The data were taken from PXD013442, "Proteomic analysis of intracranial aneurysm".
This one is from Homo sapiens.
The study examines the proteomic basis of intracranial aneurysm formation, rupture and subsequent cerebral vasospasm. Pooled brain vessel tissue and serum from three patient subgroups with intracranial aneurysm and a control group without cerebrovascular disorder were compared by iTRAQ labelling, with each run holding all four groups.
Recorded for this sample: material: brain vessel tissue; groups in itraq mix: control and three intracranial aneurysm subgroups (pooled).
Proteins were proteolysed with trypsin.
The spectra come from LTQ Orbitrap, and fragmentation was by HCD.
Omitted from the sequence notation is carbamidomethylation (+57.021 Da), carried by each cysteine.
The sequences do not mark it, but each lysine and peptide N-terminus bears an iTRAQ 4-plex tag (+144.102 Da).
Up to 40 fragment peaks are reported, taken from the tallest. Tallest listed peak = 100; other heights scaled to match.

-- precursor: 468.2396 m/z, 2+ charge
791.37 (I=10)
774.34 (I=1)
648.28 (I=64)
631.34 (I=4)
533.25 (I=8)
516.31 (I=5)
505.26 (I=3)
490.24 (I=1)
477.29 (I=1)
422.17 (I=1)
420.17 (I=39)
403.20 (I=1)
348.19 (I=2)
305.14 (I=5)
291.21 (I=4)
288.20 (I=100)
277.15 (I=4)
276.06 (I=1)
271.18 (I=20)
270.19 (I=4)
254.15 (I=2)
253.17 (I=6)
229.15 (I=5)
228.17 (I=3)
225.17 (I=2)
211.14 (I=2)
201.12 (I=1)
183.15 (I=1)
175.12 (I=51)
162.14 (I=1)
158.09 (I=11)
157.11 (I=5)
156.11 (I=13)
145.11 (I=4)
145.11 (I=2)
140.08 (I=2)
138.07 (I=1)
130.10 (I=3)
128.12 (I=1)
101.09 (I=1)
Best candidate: DAMADIR (75%) or something unlisted (25%)
Peak labels: 175.12 [y1], 288.20 [y2], 533.25 [b4], 648.28 [b5], 157.11 [y1-H2O], 158.09 [y1-NH3], 270.19 [y2-H2O], 271.18 [y2-NH3], 505.26 [a4]